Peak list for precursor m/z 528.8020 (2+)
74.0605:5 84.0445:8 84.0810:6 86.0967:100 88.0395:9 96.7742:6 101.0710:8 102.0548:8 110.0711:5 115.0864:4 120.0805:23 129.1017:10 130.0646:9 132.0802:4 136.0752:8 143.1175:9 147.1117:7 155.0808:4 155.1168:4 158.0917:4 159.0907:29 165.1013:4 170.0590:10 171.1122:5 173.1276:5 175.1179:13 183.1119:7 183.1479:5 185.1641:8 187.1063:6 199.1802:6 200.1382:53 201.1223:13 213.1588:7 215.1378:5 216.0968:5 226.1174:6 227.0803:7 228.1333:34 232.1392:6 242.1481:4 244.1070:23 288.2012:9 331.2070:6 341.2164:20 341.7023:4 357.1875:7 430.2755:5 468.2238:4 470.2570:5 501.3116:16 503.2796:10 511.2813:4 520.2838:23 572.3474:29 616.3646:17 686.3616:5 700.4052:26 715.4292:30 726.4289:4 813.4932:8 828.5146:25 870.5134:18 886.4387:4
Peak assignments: 175.1179 [y1] | 232.1392 [y2] | 331.2070 [y3] | 430.2755 [y4] | 501.3116 [y5] | 572.3474 [y6] | 700.4052 [y7] | 813.4932 [y8] | 870.5134 [y9] | 244.1070 [b2] | 357.1875 [b3] | 158.0917 [y1-NH3] | 468.2238 [b4-NH3] | 520.2838 [p-NH3++] | 143.1175 [GL-CO internal] | 171.1122 [GL internal] | 242.1481 [LQ internal] | 341.2164 [AAVV internal] | 84.0445 [Q-NH3 immonium] | 86.0967 [L/I immonium] | 101.0710 [Q immonium] | 159.0907 [W immonium]
Best match: WGLQAAVVGR (confidence 99%)
Elemental formula: C48H77N15O12
Monoisotopic mass: 1055.5876 Da
Precursor neutral mass: 1055.589 Da
Order taken from the database: none

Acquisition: enzyme=trypsin. These are HCD spectra acquired on Q Exactive.